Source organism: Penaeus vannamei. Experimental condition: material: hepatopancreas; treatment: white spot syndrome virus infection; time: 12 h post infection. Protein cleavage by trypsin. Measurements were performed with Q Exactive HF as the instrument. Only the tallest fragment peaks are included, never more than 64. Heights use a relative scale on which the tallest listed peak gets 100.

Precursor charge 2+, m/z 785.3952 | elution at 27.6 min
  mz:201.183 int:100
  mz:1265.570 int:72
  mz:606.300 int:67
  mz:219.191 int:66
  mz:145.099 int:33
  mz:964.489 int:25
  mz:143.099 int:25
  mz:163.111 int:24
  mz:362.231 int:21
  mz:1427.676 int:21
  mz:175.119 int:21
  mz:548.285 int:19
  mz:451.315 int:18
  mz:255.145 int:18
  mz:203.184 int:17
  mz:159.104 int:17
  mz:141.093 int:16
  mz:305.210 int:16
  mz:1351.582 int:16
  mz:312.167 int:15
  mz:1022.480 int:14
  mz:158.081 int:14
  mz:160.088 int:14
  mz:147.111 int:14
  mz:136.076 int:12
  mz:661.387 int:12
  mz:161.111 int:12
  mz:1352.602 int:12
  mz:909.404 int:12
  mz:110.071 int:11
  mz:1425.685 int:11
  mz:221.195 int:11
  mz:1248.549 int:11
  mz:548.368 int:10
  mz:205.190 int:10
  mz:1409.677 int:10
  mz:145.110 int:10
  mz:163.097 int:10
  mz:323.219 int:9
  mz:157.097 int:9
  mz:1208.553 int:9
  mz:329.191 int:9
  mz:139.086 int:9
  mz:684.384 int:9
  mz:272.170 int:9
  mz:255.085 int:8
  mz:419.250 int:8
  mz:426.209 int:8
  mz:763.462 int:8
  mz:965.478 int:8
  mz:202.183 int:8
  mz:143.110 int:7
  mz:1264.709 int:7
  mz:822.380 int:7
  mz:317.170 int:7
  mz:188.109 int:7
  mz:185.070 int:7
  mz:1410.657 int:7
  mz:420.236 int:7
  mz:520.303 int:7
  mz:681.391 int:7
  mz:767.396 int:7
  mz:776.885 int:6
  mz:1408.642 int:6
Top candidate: [iTRAQ8plex]-GGELSTDYNGPR
Conf.: 0.99
Next best: -
Elemental formula: C59[13C]7H104N19[15N]O24
Monoisotopic mass: 1568.7738 Da
Matched intensity: 29%
Protein: Protein disulfide-isomerase (C7M84_004883, A0A423TJ95)
Protein positions: 103-114
Protein's organism: Penaeus vannamei
Order not shown by the fragments: T6-D7, Y8-N9
Peak assignments:
| m/z | ion |
|---|---|
| 136.08 | imm Y |
| 175.12 | y1 |
| 255.15 | y2-17 |
| 272.17 | y2 |
| 305.21 | whole tag |
| 312.17 | y3-17 |
| 329.19 | y3 |
| 362.23 | b1 |
| 419.25 | b2 |
| 426.21 | y4-17 |
| 520.30 | a3 |
| 606.30 | y5 |
| 661.39 | b4 |
| 776.89 | prec-17^2 |
| 822.38 | y7 |
| 909.40 | y8 |
| 964.49 | b7 |
| 1022.48 | y9 |
| 1208.55 | y11 |